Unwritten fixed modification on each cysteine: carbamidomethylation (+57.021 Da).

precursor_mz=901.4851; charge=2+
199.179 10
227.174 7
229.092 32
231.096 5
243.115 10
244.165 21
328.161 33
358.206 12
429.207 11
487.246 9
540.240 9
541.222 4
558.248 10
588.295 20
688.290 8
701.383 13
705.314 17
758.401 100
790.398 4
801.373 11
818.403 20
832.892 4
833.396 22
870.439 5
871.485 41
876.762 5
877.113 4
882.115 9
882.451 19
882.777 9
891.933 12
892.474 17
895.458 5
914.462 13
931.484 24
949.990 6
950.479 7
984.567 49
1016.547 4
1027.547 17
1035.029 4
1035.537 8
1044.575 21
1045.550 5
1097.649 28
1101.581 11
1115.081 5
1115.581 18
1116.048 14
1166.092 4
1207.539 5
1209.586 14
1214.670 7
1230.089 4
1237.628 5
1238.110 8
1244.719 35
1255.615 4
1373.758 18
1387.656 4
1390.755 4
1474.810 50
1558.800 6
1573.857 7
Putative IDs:
1. NNVTEFILLGLTENPK | 0.99
Error: -3.6 ppm | Intensity explained: 75% | Order not fixed by the main ion series: P15-K16
Fragment matches: 199.18 is int. IL-CO, 227.17 is int. IL, 229.09 is b2, 231.10 is int. TE, 244.17 is y2, 328.16 is b3, 358.21 is y3, 429.21 is b4, 487.25 is y4, 540.24 is b5-H2O, 541.22 is b5-NH3, 558.25 is b5, 588.30 is y5, 688.29 is b6-NH3, 701.38 is y6, 705.31 is b6, 758.40 is y7, 801.37 is b7-NH3, 818.40 is b7, 871.49 is y8, 892.47 is precursor-H2O++, 914.46 is b8-NH3, 931.48 is b8, 984.57 is y9, 1027.55 is b9-NH3, 1044.58 is b9, 1097.65 is y10, 1101.58 is b10, 1214.67 is b11, 1244.72 is y11, 1373.76 is y12, 1474.81 is y13, 1558.80 is b14, 1573.86 is y14

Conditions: Conditions of this sample: run type: standard. Fragment ions were generated by HCD. Material: synthetic peptides.